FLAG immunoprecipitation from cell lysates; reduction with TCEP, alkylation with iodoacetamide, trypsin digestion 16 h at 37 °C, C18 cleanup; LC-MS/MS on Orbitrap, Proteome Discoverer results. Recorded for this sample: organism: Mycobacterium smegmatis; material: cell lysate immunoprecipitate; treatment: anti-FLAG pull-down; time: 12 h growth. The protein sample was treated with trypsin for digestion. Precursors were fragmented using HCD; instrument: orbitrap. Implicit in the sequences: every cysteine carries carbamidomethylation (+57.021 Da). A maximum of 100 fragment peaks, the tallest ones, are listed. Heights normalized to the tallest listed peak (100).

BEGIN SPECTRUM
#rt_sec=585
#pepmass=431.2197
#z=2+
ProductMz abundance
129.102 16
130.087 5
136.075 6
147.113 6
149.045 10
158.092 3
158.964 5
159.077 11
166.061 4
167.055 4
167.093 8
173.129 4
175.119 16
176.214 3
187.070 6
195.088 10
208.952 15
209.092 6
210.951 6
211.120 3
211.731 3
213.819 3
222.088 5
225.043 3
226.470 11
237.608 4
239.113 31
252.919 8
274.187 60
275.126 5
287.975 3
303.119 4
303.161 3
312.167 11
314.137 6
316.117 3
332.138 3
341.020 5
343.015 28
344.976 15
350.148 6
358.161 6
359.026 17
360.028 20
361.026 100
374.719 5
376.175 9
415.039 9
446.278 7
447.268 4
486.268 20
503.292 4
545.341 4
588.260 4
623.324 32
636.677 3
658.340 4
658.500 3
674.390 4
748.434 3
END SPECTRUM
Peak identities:
175.119: y1 +R
274.187: y2 +V
486.268: y4 +PD
623.324: y5 +H
312.167: y5²⁺
239.113: b2 +TH
376.175: b3 +H
588.260: b5 +PD
158.092: y1-NH3
303.161: y5-H2O²⁺
358.161: b3-H2O
211.120: a2
350.148: int. HPD
Suggested sequence: THHPDVR
Chance of being right: 0.75
Neutral mass: 860.425 Da